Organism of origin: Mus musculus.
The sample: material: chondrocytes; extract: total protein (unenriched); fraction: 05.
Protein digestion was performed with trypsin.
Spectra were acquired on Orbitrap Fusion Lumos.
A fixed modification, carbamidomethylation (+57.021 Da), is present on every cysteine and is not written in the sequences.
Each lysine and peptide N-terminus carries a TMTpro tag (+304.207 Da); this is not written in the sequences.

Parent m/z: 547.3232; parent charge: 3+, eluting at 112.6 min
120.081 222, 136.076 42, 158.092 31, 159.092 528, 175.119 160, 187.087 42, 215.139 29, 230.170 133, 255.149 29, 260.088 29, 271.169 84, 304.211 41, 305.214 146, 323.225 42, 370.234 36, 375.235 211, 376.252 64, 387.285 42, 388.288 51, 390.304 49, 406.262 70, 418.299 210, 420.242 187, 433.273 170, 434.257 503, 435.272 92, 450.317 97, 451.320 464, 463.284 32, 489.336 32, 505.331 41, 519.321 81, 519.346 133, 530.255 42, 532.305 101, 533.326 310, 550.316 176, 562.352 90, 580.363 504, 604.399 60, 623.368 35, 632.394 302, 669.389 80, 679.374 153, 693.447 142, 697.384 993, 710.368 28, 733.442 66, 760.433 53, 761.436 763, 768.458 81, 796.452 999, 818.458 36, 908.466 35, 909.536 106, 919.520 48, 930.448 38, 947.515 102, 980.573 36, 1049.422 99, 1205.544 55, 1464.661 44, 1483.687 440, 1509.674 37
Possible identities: {"DLVEWLEK": 0.99}
Modifications: only the fixed ones; Formula: C64[13C]14H124N12[15N]4O21; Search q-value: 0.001; Protein: Acetyl-CoA carboxylase 1 (Acaca, Q5SWU9); Location: 2268-2275
Annotation: {"b4+": 761.436, "immonium W": 159.092, "y2+": 580.363, "y1+": 451.320, "b2+": 533.326, "b3+": 632.394, "b1+": 420.242, "tag ion": 305.214, "y3+": 693.447, "b5+": 947.515, "y2-H2O+": 562.352, "a4+": 733.442, "a3+": 604.399, "a5+": 919.520, "a2+": 505.331}